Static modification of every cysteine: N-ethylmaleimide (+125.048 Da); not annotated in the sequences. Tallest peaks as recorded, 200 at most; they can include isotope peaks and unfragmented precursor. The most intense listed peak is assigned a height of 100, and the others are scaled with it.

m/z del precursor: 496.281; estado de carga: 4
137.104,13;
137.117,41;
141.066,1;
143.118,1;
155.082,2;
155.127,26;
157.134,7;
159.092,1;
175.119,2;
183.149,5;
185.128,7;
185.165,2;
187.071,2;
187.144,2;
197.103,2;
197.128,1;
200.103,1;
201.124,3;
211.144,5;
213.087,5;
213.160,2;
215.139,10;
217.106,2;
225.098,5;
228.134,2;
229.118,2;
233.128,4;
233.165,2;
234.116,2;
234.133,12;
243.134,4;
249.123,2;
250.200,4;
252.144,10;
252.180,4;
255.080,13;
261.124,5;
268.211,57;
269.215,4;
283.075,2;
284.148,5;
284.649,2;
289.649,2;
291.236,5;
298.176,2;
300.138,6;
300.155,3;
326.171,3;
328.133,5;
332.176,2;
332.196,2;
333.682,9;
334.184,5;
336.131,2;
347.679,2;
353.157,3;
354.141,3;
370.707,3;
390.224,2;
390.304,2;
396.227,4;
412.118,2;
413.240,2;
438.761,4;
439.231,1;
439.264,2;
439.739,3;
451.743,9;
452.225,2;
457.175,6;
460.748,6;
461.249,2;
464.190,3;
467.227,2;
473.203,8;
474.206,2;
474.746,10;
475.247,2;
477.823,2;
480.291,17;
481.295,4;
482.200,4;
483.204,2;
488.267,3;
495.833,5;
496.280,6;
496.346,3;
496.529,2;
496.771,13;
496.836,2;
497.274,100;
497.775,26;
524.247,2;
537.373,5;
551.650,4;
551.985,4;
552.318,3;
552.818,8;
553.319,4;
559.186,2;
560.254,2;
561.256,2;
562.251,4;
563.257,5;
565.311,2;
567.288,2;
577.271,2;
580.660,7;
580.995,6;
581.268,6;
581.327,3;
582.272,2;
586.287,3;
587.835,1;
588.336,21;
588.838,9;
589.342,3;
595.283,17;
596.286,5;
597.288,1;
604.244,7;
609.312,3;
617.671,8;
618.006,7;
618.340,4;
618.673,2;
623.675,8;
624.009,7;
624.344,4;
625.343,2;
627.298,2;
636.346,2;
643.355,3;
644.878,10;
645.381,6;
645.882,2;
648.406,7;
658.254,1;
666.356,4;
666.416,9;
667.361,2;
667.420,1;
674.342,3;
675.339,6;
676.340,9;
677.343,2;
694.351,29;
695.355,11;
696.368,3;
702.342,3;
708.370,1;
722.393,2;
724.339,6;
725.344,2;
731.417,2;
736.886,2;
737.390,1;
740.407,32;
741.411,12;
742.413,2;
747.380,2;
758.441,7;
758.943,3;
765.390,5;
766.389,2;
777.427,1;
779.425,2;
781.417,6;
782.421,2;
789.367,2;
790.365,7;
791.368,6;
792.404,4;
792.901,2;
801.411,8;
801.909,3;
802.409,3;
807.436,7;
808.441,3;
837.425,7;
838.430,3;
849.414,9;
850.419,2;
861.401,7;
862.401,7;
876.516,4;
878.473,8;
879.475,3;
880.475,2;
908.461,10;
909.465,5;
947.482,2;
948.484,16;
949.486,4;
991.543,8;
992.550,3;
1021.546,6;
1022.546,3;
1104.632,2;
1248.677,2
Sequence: LESHGAVLALDK[Label:13C(6)15N(2)]PYPDIK[Label:13C(6)15N(2)], probability 99%
PTMs: a heavy SILAC label on K12 and a heavy SILAC label on K18; Formula: C78[13C]12H144N18[15N]4O27; Matched intensity: 49%; Order not shown by the fragments: L10-D11, P15-D16
Peak assignments: y1-H2O+ at 137.117, y1+ at 155.127, LA-CO internal at 157.134, LA internal at 185.128, VL-CO internal at 185.165, SH-CO internal at 197.103, LD-CO internal at 201.124, PD internal at 213.087, VL internal at 213.160, a2+ at 215.139, SH internal at 225.098, GAV internal at 228.134, LD internal at 229.118, PY-CO internal at 233.128, b4++ at 234.116, b2+ at 243.134, y2-H2O+ at 250.200, DK[Label:13C(6)15N(2)] internal at 252.144, PY internal at 261.124, y2+ at 268.211, y2+ iso1 at 269.215, ALD internal at 300.155, PDI internal at 326.171, ESH-H2O internal at 336.131, b7++ at 347.679, SHGA internal at 353.157, ESH internal at 354.141, y6++ at 370.707, LALD internal at 413.240, y7++ at 438.761, a4+ at 439.231, y7++ iso1 at 439.264, b9++ at 439.739, b4+ at 467.227, PYPD internal at 473.203, PYPD internal iso1 at 474.206, y4+ at 480.291, y4+ iso1 at 481.295, parent++++ at 496.280, parent++++ iso1 at 496.529, b5+ at 524.247, y15+++ at 551.650, y15+++ iso1 at 551.985, y15+++ iso2 at 552.318, y9++ at 552.818, y9++ iso1 at 553.319, a6+ at 567.288, b6-H2O+ at 577.271, y16+++ at 580.660, y16+++ iso1 at 580.995, y16+++ iso2 at 581.327, PYPDI internal at 586.287, y10++ at 588.336, y10++ iso1 at 588.838, y10++ iso2 at 589.342, b6+ at 595.283, b6+ iso1 at 596.286, b6+ iso2 at 597.288, y17+++ at 623.675, y17+++ iso1 at 624.009, y17+++ iso2 at 624.344, y5+ at 643.355, y11++ at 644.878, y11++ iso1 at 645.381, y11++ iso2 at 645.882, a7+ at 666.356, a7+ iso1 at 667.361, b7-H2O+ at 676.340, b7-H2O+ iso1 at 677.343, b7+ at 694.351, b7+ iso1 at 695.355, y6-H2O+ at 722.393, y6+ at 740.407, y6+ iso1 at 741.411, y6+ iso2 at 742.413, y14++ at 758.441, y14++ iso1 at 758.943, b8+ at 807.436, b8+ iso1 at 808.441, y7+ at 876.516, b9+ at 878.473, b9+ iso1 at 879.475, b9+ iso2 at 880.475, y9+ at 1104.632

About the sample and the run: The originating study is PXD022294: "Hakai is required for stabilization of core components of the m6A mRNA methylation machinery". Derived from Drosophila melanogaster. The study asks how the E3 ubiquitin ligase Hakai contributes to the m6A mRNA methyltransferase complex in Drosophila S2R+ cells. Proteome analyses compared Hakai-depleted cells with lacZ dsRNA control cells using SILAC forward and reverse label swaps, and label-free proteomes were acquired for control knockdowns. Protein digestion was performed with trypsin. Measured on Q Exactive Plus (HCD).